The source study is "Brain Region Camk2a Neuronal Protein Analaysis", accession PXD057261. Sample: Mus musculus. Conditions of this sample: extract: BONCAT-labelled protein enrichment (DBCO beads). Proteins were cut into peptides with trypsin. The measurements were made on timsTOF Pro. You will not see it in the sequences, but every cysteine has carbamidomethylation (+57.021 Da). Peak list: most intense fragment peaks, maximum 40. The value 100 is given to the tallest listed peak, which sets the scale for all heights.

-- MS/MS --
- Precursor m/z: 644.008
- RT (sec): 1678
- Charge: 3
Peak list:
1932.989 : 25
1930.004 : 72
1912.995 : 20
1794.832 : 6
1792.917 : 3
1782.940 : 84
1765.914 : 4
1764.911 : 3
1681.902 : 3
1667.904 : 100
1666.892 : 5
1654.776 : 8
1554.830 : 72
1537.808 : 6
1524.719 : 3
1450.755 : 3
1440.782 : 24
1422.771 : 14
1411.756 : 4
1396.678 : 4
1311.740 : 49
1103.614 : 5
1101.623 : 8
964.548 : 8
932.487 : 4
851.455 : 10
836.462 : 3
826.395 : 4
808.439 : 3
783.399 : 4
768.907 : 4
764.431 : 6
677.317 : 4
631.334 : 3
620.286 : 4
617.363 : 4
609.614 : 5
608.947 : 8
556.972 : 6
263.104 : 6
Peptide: FDLNEPLHLSFLQSAAK [confident, 99%]
Chemical formula: C89H136N22O26; Monoisotopic mass: 1928.9996 Da; Explained intensity: 77%; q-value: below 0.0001; Taxon: Mus musculus; Measured neutral mass: 1929.002 Da; Order not fixed by the main ion series: P6-L7, L12-K17
Fragment ions: [(263.104, "b2"), (617.363, "y6"), (764.431, "y7"), (768.907, "b13-H2O++"), (851.455, "y8"), (964.548, "y9"), (1101.623, "y10"), (1311.740, "y12"), (1422.771, "y13-H2O"), (1440.782, "y13"), (1537.808, "y14-NH3"), (1554.830, "y14"), (1667.904, "y15"), (1764.911, "y16-H2O"), (1765.914, "b16-H2O"), (1782.940, "y16"), (1930.004, "precursor")]